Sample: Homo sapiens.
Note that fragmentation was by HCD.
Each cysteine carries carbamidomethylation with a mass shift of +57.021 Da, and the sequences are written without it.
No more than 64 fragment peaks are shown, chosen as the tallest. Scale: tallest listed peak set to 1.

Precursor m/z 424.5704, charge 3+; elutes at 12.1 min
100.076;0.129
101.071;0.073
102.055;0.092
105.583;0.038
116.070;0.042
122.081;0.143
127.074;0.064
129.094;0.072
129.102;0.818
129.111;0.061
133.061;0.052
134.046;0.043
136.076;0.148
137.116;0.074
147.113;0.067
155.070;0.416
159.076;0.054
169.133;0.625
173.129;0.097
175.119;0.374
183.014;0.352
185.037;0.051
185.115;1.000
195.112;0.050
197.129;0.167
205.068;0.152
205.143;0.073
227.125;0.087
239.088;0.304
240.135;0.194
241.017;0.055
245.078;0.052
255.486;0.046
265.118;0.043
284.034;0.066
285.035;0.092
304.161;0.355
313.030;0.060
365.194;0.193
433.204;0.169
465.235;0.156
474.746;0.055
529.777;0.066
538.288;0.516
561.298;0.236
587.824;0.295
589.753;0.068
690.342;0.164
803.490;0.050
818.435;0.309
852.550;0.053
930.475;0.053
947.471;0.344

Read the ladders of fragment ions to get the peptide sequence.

The precursor is at m/z 424.5704, its charge is 3+, and its neutral mass is 1270.689 Da.

y ions: C-terminus first, starting mass water plus a proton (19.018):
y1 175.119: +156.101 = R
y2 304.161: +129.042 = E
y3 433.204: +129.043 = E
y4 561.298: +128.094 = K
y5 690.342: +129.044 = E
y6 818.435: +128.093 = K
y7 947.471: +129.036 = E
Subtracting the last y ion from MH+: 324.23 = an unassigned stretch

These singly charged ions give only part of the sequence: [gap 324.23]EKEKEER.

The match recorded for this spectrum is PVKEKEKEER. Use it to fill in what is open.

324.23: PVK, 324.216 by calculation
The whole peptide comes to 1270.688 Da, against 1270.689 measured.

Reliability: firm, 99%
Assigned peaks: immonium E (102.055) | a2 (169.133) | y1 (175.119) | b2 (197.129) | y2 (304.161) | y3 (433.204) | y7-H2O++ (465.235) | y8-NH3++ (529.777) | y8++ (538.288) | y4 (561.298) | y9++ (587.824) | y5 (690.342) | y6 (818.435) | y7 (947.471)